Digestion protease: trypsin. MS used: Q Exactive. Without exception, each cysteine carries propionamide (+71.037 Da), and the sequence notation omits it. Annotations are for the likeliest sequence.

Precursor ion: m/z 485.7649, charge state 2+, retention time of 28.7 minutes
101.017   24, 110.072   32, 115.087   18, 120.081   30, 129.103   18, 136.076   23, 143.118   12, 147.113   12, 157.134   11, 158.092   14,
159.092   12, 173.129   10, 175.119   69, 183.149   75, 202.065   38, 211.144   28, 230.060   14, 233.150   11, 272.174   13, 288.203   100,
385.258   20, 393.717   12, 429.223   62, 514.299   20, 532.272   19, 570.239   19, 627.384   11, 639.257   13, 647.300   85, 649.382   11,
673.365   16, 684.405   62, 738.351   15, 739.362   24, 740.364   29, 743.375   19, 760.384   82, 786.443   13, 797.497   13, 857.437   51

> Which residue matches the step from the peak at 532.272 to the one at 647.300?
With a residue mass of 115.027, aspartate (D) matches the gap of 115.028.

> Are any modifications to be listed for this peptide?
None to report.

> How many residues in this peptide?
8 residues in total.

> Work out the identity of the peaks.
158.092  y1-NH3
175.119  y1
183.149  a2
211.144  b2
288.203  y2
429.223  y7^2+
532.272  y4
570.239  int PLDED
647.300  y5
760.384  y6
857.437  y7

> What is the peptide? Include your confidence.
IPLDEDLR (very high)

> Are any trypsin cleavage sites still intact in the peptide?
No missed sites.